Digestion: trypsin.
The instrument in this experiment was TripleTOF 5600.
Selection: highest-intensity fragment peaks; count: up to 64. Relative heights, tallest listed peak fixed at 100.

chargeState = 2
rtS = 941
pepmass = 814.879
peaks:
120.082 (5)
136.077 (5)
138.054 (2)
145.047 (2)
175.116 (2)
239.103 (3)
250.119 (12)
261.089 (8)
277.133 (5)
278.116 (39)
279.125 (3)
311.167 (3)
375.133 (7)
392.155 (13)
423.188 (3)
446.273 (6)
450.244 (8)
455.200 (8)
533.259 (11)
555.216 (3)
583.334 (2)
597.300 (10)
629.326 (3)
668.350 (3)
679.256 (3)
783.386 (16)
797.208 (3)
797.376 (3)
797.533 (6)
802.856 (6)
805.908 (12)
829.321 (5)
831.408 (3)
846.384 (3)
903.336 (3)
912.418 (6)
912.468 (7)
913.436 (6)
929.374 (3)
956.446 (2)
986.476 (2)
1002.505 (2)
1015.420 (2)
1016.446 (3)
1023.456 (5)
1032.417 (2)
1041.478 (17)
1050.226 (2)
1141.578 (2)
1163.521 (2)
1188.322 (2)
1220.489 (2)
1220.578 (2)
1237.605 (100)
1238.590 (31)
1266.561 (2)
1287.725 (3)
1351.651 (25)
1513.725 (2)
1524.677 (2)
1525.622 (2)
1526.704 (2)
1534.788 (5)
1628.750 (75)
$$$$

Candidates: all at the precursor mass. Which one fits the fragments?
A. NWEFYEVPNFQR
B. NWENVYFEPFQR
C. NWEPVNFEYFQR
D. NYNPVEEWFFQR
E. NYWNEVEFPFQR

Candidate D.

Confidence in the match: 99%
Fragment assignments:
1237.605	y9+
1628.750	precursor+
278.116	b2+
1351.651	y10+
1041.478	y7+
783.386	y5+
392.155	b3+
250.119	a2+
261.089	b2-NH3+
450.244	y3+
375.133	b3-NH3+
912.418	y6+
1023.456	y7-H2O+
120.082	imm(F)
136.077	imm(Y)
829.321	b7-NH3+
175.116	y1+
1015.420	b8-NH3+
1220.578	y9-NH3+